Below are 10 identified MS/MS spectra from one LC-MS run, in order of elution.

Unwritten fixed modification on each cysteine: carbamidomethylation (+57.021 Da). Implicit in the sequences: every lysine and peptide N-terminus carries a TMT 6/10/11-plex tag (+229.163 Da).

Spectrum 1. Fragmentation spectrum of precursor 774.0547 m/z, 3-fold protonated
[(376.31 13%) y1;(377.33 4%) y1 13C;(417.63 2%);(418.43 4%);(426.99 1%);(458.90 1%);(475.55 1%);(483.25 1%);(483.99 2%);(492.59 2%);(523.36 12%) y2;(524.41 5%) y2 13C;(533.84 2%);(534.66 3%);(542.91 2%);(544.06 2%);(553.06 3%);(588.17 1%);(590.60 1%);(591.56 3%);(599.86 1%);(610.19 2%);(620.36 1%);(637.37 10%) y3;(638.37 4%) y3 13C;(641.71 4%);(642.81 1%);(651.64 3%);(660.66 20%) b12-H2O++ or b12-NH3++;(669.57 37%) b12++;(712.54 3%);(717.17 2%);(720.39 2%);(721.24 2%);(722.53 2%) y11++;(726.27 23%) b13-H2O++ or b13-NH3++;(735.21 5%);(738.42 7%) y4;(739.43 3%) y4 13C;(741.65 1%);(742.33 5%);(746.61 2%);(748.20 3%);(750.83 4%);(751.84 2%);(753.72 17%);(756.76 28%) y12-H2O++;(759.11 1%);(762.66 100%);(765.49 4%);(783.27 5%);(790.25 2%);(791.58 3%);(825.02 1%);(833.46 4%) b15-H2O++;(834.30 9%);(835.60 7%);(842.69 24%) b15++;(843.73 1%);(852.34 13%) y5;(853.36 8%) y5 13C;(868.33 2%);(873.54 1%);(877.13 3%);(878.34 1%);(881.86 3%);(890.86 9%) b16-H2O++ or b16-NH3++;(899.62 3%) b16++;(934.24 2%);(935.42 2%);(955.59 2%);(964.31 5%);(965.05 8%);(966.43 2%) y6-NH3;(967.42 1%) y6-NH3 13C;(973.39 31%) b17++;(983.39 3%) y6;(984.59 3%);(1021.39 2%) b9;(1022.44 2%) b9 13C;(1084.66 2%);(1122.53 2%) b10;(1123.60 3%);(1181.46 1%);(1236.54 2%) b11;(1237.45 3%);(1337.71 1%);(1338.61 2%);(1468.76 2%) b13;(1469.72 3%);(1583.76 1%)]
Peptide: LGTSSDSGSTNTMNTNFK
Probability: 0.99

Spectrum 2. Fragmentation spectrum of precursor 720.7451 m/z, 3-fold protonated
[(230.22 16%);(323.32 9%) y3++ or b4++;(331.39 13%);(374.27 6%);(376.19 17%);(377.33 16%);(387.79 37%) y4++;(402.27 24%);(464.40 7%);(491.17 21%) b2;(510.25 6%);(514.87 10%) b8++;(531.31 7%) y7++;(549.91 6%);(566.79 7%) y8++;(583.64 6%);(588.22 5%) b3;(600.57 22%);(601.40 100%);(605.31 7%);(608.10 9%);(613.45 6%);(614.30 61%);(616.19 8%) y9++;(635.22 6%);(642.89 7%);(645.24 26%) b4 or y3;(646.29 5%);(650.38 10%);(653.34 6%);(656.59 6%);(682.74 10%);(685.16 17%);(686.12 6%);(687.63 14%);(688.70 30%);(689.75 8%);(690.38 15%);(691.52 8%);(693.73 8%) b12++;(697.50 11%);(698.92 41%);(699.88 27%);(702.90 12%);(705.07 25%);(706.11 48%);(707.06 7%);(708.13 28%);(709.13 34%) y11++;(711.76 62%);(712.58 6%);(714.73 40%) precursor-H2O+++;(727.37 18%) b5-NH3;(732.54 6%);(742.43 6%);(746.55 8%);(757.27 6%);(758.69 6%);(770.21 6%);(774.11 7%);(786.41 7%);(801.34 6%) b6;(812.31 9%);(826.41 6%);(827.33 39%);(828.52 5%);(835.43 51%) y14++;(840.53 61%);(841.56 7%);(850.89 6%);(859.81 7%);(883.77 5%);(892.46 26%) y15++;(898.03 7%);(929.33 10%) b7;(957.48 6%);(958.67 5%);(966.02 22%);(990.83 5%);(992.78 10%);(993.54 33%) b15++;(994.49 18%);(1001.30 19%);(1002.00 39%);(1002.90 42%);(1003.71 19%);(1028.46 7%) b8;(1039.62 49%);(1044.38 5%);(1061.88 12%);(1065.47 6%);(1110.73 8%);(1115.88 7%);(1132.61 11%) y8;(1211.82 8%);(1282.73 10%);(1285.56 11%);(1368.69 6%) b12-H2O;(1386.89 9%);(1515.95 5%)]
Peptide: FNPGVGQVAATDEIKR
Probability: 0.99

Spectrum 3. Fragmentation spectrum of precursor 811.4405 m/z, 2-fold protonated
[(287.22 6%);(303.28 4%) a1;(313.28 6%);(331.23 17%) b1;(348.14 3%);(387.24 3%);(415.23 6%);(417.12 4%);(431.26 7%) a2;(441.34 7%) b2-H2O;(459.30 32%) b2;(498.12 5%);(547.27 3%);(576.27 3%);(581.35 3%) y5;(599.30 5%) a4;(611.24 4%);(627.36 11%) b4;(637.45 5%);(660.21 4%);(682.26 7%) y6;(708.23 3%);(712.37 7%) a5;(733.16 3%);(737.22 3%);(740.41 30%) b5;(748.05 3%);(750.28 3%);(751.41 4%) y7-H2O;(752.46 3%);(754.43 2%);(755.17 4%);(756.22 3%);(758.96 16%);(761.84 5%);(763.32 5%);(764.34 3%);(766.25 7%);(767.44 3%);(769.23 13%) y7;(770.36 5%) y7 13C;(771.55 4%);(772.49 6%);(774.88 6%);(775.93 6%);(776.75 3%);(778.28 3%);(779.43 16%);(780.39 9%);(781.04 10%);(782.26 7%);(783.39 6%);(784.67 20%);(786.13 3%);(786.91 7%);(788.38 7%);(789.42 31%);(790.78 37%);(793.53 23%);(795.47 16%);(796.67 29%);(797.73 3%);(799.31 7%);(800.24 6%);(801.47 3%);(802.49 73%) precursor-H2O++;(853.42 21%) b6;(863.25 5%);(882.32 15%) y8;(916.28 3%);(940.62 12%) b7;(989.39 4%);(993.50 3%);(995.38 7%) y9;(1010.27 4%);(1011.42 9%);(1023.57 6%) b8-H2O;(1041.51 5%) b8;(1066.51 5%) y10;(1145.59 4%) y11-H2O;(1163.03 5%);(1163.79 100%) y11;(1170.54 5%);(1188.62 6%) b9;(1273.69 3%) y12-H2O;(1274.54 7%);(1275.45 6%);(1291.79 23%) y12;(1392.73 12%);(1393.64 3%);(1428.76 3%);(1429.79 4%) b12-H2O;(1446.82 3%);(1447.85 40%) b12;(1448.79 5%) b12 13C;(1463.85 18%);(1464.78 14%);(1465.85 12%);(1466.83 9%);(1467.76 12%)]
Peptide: TQPALLSTFSGDR
Probability: 0.99

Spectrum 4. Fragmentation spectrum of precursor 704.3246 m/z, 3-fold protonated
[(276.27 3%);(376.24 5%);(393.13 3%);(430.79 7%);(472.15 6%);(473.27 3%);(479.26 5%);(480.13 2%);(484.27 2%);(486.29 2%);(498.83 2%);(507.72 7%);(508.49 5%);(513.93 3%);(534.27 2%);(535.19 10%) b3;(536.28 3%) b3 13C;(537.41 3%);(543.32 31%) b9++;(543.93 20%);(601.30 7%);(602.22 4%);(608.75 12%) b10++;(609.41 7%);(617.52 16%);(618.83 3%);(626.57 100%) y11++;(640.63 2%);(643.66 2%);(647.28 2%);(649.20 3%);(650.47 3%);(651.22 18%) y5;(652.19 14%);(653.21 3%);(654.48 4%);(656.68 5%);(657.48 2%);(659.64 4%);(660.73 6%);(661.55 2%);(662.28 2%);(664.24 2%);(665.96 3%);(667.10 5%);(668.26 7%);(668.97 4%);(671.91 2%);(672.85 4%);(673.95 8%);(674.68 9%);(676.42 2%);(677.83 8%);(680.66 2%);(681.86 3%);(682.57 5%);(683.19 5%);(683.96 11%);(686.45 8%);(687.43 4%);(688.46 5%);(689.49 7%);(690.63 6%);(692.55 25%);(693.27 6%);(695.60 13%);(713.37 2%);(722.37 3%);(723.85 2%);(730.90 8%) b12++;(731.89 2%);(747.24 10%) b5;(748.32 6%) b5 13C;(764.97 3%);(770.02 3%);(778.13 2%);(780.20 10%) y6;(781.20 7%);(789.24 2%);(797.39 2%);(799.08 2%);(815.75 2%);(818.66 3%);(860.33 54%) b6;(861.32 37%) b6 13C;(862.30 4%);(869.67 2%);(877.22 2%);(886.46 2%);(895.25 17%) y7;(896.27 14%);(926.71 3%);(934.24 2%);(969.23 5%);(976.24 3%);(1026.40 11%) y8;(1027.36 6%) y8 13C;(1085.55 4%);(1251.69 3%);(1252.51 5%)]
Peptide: SSMPDLPGAMDEPYDTR
Probability: 0.99

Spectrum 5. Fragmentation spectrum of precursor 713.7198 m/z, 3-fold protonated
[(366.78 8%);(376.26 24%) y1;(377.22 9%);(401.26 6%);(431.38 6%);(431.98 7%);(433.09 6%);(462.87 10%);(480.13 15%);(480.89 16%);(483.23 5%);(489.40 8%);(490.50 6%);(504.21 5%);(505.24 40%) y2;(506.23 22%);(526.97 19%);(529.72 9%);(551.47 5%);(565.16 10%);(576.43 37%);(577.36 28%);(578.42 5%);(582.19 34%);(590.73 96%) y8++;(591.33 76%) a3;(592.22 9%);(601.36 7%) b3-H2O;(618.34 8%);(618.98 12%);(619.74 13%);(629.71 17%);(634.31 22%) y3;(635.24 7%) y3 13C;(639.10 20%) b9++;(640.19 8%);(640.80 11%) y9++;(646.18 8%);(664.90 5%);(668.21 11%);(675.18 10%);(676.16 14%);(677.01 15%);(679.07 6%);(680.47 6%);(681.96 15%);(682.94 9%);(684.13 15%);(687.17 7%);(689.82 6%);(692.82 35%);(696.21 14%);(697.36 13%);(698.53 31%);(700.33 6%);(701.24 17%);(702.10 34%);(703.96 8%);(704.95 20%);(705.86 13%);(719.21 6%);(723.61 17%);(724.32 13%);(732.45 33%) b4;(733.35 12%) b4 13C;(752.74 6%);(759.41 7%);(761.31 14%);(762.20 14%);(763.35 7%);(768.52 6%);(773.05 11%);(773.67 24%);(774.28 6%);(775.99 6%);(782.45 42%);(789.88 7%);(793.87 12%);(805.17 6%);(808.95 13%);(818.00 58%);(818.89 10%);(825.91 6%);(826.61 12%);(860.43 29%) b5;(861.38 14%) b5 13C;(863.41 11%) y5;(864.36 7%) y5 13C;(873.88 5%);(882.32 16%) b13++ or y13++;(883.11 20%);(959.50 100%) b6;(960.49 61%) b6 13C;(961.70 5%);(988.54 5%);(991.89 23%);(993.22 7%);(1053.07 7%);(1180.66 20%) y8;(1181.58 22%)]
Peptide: M[+15.9949]EIIQVPGYTQEEK
Probability: 0.99

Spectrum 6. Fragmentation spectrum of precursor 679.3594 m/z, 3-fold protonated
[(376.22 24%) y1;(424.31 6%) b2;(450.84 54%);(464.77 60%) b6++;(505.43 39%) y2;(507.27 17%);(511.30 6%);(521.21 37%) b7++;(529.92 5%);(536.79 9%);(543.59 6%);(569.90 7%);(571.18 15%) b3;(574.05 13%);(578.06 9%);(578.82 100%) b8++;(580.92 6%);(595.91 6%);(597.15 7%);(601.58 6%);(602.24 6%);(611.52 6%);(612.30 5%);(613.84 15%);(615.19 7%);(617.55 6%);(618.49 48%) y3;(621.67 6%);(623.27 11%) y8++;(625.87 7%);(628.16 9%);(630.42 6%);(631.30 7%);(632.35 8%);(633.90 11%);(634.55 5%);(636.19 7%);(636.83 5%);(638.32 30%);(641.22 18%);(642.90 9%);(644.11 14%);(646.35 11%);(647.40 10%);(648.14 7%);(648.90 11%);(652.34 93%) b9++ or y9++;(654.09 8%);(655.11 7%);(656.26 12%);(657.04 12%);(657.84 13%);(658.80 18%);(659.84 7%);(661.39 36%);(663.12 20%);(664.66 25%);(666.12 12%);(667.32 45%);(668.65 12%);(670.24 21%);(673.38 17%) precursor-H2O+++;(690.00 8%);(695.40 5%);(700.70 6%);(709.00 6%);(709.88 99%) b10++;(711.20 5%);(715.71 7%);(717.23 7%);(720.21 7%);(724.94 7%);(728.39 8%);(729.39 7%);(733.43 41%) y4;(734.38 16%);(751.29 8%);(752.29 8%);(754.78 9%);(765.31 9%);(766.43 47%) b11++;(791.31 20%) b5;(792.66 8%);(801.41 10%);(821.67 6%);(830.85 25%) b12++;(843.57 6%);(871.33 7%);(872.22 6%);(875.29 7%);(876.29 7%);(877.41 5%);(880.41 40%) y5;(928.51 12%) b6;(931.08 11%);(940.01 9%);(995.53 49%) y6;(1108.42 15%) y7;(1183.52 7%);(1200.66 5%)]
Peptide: GHFYGHLDFDLEK
Probability: 0.99

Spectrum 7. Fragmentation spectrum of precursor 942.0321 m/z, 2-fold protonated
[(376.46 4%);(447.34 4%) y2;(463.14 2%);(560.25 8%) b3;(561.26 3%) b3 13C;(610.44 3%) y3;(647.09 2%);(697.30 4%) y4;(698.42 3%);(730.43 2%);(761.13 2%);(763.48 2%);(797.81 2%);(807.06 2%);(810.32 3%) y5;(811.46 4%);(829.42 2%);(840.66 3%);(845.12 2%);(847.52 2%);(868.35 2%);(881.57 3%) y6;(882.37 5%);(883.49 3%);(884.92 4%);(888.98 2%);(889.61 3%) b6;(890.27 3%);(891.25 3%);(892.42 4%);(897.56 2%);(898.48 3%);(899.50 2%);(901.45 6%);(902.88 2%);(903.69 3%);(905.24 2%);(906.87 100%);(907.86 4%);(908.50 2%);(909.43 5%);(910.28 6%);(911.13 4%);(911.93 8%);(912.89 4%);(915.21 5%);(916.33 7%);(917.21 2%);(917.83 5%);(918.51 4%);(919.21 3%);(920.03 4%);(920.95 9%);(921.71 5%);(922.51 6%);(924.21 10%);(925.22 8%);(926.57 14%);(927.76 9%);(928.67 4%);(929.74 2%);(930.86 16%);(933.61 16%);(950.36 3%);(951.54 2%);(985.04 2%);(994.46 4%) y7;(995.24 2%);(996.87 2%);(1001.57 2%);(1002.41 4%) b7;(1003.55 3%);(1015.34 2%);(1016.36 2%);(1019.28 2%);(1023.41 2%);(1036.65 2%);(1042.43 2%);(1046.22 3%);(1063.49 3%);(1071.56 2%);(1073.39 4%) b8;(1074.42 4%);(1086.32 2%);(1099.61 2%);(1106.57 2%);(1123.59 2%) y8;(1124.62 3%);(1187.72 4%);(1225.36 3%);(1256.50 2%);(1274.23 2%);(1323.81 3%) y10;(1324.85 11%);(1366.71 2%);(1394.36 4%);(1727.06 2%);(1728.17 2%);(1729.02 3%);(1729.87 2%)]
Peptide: NTDSIELALSYAK
Probability: 0.90

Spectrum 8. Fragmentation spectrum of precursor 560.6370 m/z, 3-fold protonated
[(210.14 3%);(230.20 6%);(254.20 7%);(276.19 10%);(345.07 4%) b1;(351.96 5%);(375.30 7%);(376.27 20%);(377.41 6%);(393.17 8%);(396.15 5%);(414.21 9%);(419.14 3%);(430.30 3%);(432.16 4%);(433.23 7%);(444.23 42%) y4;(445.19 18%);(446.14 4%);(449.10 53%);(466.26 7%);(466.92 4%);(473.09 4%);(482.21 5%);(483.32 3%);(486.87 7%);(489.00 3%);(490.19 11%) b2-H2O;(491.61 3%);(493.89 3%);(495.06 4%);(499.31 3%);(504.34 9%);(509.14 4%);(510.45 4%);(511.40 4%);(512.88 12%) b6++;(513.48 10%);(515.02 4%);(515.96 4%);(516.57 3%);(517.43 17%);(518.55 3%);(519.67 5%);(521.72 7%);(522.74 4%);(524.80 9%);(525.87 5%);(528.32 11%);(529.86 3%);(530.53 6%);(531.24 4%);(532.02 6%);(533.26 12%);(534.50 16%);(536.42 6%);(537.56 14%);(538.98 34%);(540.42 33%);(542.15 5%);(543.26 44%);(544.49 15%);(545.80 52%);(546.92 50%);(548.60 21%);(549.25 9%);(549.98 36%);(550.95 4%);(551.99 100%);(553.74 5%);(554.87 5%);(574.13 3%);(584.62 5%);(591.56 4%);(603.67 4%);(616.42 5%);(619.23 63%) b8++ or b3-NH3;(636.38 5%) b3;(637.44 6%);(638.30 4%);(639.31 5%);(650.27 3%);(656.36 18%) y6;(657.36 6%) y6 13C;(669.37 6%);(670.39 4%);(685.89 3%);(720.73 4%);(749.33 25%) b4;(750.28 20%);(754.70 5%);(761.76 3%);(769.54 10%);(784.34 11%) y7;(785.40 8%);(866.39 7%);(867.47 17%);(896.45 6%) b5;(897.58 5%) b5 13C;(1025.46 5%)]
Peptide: DYQLFQVLPGDR
Probability: 0.98

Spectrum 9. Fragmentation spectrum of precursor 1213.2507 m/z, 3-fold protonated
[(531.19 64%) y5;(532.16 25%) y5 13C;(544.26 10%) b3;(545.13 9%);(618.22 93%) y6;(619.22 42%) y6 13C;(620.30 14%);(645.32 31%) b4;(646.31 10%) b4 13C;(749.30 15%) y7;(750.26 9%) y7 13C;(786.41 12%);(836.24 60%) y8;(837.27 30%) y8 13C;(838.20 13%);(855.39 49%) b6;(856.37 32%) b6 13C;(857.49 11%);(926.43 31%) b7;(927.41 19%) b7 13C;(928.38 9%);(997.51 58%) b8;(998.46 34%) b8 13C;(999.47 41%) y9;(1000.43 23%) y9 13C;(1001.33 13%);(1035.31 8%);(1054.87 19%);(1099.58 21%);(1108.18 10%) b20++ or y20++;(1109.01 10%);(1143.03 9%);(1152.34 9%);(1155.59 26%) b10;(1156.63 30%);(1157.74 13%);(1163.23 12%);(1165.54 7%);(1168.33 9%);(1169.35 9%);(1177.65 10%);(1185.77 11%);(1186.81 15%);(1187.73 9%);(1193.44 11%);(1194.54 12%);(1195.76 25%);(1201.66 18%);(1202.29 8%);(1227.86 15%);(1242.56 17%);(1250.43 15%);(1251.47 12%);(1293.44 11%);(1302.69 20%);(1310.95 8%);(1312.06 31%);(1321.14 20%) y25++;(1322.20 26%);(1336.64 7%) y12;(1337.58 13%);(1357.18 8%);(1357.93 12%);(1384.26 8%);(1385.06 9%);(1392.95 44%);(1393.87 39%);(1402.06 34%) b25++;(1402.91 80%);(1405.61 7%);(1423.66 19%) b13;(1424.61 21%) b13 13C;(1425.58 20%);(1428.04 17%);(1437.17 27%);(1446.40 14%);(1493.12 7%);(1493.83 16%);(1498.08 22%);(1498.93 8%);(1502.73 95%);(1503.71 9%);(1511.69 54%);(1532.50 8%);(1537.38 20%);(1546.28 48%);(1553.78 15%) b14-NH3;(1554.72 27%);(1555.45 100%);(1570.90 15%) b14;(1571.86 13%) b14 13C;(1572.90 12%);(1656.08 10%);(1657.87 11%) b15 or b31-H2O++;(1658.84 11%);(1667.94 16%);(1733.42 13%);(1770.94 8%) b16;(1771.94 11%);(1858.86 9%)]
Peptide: VSQTPIAAGTGPNFSLSDLESSSYYSMSPGAMR
Probability: 0.99

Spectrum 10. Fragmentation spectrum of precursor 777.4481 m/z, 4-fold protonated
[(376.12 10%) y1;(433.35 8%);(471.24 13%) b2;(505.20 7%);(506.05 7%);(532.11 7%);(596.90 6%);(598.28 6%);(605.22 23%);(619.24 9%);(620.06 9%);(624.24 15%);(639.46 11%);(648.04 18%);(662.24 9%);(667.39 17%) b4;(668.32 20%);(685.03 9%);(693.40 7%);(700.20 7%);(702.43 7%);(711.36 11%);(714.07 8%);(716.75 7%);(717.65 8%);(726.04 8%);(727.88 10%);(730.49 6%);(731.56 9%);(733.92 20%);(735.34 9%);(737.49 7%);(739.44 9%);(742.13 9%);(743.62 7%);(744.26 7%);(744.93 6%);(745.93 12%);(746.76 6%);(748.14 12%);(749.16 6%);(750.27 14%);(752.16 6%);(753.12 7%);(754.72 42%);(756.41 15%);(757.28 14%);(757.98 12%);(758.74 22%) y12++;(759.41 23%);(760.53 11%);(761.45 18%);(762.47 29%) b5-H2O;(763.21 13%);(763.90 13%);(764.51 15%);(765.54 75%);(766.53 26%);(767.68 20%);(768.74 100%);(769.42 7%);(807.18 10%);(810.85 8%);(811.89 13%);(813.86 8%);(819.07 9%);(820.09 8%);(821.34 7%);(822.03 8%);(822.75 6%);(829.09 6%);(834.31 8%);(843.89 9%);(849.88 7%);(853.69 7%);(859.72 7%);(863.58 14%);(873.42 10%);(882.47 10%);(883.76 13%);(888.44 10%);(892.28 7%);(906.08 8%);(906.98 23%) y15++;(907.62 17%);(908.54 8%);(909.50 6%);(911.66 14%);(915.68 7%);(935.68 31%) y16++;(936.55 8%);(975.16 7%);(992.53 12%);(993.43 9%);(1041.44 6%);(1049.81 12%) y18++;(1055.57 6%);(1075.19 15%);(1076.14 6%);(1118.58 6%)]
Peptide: QIPVLQTNNGPSLM[+15.9949]GLSTIATHLVK
Probability: 0.90

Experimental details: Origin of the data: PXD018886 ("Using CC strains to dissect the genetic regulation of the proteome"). In terms of species, the sample is from Mus musculus. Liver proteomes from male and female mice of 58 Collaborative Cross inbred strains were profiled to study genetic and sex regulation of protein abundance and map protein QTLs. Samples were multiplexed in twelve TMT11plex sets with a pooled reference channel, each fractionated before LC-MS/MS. Recorded for this sample: material: liver; strain: Collaborative Cross inbred strains (mixed); mixed: 10 Collaborative Cross mice of both sexes plus pooled reference channel. Proteins were subjected to digestion with trypsin. Fragmentation was carried out by CID, with Orbitrap Fusion Lumos as the instrument. MS2 resolution: low (0.5 m/z tolerance).